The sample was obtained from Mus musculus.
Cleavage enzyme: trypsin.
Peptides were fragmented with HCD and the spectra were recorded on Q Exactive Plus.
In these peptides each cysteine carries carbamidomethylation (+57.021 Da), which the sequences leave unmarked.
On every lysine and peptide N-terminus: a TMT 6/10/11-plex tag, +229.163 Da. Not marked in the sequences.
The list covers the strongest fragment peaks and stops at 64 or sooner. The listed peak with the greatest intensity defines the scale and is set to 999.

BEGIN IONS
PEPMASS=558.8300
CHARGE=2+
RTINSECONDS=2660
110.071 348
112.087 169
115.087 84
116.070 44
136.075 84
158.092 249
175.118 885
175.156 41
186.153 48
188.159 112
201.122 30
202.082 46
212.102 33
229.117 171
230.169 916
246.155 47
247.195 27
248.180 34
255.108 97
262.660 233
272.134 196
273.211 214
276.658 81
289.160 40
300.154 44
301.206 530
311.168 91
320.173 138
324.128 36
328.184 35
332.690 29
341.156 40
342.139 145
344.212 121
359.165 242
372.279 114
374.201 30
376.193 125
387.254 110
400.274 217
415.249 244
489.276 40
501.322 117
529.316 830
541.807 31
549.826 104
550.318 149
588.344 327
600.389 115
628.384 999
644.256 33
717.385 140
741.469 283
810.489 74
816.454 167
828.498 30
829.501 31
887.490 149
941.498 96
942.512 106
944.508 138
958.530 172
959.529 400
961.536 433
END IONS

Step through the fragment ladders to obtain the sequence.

Precursor m/z = 558.8300, charge = 2+, neutral mass = 1115.645 Da.

The y ladder begins at 19.018 (water plus a proton) and is read from the C-terminus:
y1 175.118: +156.100 = R
y2 289.160: +114.042 = N
y3 376.193: +87.033 = S
y4 489.276: +113.083 = L/I
y5 588.344: +99.068 = V
y6 717.385: +129.041 = E
y7 816.454: +99.069 = V
Gap between the last y ion and the whole peptide (MH+): 300.20 = A with the terminal +229.16

b ions in order from the N-terminus, measured from a proton (1.007):
b1 301.206: +300.199 = A with the terminal +229.16
b2 400.274: +99.068 = V
b3 529.316: +129.042 = E
b4 628.384: +99.068 = V
b5 741.469: +113.085 = L/I
b6 828.498: +87.029 = S
Delta (MH+ - H2O - last b): 270.14 = possibly N + R

The match is the peptide AVEVISNR. Its calculated mass is 1115.650 Da. Note that the steps do not separate L from I.

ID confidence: very high
Marked peaks: 112.087 imm(R-NH3), 158.092 y1-NH3, 175.118 y1, 201.122 int(IS), 202.082 int(SN), 229.117 int(VE), 230.169 whole tag, 272.134 y2-NH3, 273.211 a1, 289.160 y2, 301.206 b1, 328.184 int(VEV), 359.165 y3-NH3, 372.279 a2, 376.193 y3, 400.274 b2, 489.276 y4, 501.322 a3, 529.316 b3, 549.826 parent-H2O++, 550.318 parent-NH3++, 588.344 y5, 600.389 a4, 628.384 b4, 717.385 y6, 741.469 b5, 810.489 b6-H2O, 816.454 y7, 828.498 b6, 829.501 b6 13C